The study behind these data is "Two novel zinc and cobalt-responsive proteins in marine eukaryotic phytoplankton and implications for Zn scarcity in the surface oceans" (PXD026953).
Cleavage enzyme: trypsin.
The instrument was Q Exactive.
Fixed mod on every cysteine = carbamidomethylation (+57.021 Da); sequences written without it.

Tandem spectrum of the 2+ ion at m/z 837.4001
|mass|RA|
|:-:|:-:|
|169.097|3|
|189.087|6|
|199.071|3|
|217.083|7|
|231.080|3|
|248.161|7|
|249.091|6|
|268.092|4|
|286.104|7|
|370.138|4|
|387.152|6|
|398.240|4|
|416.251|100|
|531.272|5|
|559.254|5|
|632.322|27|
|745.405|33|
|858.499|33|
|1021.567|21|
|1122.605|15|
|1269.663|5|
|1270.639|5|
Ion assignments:
248.161 → y2 +TK
416.251 → y4 +PA
531.272 → y5 +D
632.322 → y6 +T
745.405 → y7 +I
858.499 → y8 +I
1021.567 → y9 +Y
1122.605 → y10 +T
1269.663 → y11 +M(+15.99)
217.083 → b2 +DT
398.240 → y4-H2O
199.071 → b2-H2O
286.104 → b3-H2O
387.152 → b4-H2O
189.087 → a2
169.097 → PA internal
231.080 → TM(+15.99)-H2O internal
249.091 → TM(+15.99) internal
Interpretation: DTSTM(+15.99)TYIITDPATK
How sure: very high
Alternatives: none
Chemical formula: C71H116N16O28S
Theoretical neutral mass: 1672.7866 Da
Precursor mass error: -0.6 ppm
Bonds covered: 10 of 14
Neutral mass: 1672.786 Da